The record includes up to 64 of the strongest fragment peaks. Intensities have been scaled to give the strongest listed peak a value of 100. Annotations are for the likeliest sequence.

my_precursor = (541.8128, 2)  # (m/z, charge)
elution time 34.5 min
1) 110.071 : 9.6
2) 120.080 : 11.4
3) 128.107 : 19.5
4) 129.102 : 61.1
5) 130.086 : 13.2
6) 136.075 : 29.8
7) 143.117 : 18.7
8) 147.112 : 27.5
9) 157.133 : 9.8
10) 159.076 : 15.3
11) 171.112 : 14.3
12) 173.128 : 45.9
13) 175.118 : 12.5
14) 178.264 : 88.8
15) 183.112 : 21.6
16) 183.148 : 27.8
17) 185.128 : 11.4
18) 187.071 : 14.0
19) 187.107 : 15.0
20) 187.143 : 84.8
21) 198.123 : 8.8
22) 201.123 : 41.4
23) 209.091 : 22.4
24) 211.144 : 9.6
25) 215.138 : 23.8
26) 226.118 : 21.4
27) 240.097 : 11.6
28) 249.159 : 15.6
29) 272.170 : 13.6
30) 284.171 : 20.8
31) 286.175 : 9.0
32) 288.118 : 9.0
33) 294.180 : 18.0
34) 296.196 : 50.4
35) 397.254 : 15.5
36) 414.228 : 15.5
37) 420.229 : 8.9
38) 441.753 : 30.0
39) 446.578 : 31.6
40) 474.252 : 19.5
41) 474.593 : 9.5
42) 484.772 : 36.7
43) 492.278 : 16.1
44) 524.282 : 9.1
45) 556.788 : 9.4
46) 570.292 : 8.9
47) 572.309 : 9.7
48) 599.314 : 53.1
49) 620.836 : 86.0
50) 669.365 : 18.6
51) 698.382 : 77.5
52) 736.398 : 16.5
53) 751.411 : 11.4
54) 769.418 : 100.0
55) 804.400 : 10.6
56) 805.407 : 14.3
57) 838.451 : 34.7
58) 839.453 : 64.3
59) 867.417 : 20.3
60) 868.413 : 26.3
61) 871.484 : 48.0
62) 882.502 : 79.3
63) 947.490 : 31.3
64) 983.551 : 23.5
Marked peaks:
- 110.071: H immonium
- 129.102: y1-H2O
- 130.086: y1-NH3
- 147.112: y1
- 173.128: a2
- 183.112: b2-H2O
- 201.123: b2
- 284.171: y2
- 286.175: internal TLA
- 296.196: b3-H2O
- 397.254: y3
- 441.753: y8^2
- 492.278: y9^2
- 599.314: y5
- 698.382: y6
- 751.411: y7-H2O
- 769.418: y7
- 882.502: y8
- 983.551: y9
Putative IDs:
  VTLAVSDLHK (confidence 99%)
Modifications: none; Theoretical neutral mass: 1081.6132 Da; Error: -1.9 ppm; Protein: Glyoxalase domain-containing protein 4 (GLOD4, A0A2I3LP54); Protein positions: 152-161; Observed mass: 1081.611 Da

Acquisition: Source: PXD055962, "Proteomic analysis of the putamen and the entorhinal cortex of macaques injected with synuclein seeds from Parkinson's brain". Baboons were injected in the striatum with small or large alpha-synuclein proteopathic seeds purified from Parkinson's disease brains to study prion-like spreading in primates. Proteomics of the putamen (local) and entorhinal cortex (distant) was performed to assess temporal and spatial responses to seed injection. Sample details: organism: Papio (baboon). The peptides result from digestion with trypsin. The instrument in this experiment was Orbitrap Fusion Lumos; ions were fragmented by HCD.